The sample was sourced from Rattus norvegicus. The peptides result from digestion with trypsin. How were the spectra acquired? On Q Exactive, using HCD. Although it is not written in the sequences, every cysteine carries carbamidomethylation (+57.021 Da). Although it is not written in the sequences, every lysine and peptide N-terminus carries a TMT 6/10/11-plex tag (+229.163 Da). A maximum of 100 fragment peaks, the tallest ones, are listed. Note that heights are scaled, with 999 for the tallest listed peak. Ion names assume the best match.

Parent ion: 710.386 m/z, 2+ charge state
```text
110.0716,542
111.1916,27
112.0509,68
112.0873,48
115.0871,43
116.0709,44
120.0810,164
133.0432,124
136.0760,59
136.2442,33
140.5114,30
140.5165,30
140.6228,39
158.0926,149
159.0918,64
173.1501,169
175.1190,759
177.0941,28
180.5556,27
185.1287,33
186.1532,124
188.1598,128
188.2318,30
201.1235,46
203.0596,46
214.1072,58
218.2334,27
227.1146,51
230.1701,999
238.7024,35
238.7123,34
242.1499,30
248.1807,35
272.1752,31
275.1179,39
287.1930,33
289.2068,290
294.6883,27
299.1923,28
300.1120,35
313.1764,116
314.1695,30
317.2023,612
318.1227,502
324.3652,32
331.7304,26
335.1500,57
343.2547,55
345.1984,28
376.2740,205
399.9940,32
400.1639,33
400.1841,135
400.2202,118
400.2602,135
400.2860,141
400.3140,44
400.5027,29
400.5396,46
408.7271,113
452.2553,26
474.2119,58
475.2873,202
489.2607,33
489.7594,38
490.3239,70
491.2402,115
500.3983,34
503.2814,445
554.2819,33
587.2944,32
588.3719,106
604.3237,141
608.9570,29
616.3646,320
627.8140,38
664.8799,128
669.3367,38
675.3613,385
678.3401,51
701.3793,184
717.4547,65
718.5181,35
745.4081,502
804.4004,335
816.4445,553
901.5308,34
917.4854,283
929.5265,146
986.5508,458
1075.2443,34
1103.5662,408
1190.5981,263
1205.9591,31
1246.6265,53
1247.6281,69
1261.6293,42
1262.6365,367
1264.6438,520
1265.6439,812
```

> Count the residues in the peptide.
10 residues in total.

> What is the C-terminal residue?
Arginine, symbol R.

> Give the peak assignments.
175.1190,y1 +R
335.1500,y2 +C
491.2402,y4 +GV
604.3237,y5 +L
675.3613,y6 +A
804.4004,y7 +E
917.4854,y8 +I
1103.5662,y9 +W
317.2023,b1 +S
503.2814,b2 +W
616.3646,b3 +I
745.4081,b4 +E
816.4445,b5 +A
929.5265,b6 +L
986.5508,b7 +G
158.0926,y1-NH3
318.1227,y2-NH3
474.2119,y4-NH3
587.2944,y5-NH3
289.2068,a1
475.2873,a2
588.3719,a3
901.5308,a6
701.3793,precursor-H2O++
185.1287,internal-AL
242.1499,internal-ALG
314.1695,internal-IEA
112.0873,immonium R-NH3
133.0432,immonium C(cam)
159.0918,immonium W
230.1701,cleaved tag

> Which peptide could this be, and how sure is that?
SWIEALGVCR (99%)

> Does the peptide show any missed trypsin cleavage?
No missed sites.

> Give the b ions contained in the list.
b1, b2, b3, b4, b5, b6 and b7.

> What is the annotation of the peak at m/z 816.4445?
Peak at m/z 816.4445, assigned b5: the first 5 residues (SWIEA), charge 1+.